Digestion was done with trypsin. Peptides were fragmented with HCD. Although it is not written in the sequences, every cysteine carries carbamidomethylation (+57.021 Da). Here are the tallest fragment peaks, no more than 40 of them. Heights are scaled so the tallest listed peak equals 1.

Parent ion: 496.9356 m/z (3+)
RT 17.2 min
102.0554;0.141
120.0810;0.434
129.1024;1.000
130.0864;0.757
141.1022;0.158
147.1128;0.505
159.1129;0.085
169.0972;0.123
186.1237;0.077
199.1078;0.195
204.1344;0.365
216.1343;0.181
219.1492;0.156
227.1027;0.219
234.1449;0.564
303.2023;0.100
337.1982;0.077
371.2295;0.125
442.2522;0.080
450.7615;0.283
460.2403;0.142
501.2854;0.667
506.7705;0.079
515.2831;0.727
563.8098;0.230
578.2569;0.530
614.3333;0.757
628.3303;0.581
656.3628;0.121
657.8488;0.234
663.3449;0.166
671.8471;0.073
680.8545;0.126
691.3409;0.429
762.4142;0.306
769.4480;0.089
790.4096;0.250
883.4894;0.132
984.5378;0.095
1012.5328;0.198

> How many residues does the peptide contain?
Residue count: 12.

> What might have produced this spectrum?
* FVRRNLNEPESK - 99%

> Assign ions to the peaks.
imm(E) at 102.06; imm(F) at 120.08; y(1)-H2O at 129.10; y(1)-NH3 at 130.09; y(1) at 147.11; EP-CO internal at 199.11; y(2)-H2O at 216.13; a(2) at 219.15; EP internal at 227.10; y(2) at 234.14; b(5)^2 at 337.20; b(7)-NH3^2 at 442.25; b(7)^2 at 450.76; y(4) at 460.24; b(8)-NH3^2 at 506.77; b(8)^2 at 515.28; b(9)^2 at 563.81; b(10)^2 at 628.33; b(5)-NH3 at 656.36; b(11)^2 at 671.85; b(6)-NH3 at 769.45; b(7)-NH3 at 883.49; b(8)-NH3 at 1012.53

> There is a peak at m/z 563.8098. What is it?
Ion: b(9)^2. m/z: 563.8098. Corresponds to the first 9 residues (FVRRNLNEP), charge 2+.

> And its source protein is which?
Serine/threonine-protein kinase MARK2 (Mark2, Q05512), residues 639 to 650.

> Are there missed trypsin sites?
Cleavage did not occur after R3 and R4; the total is 2.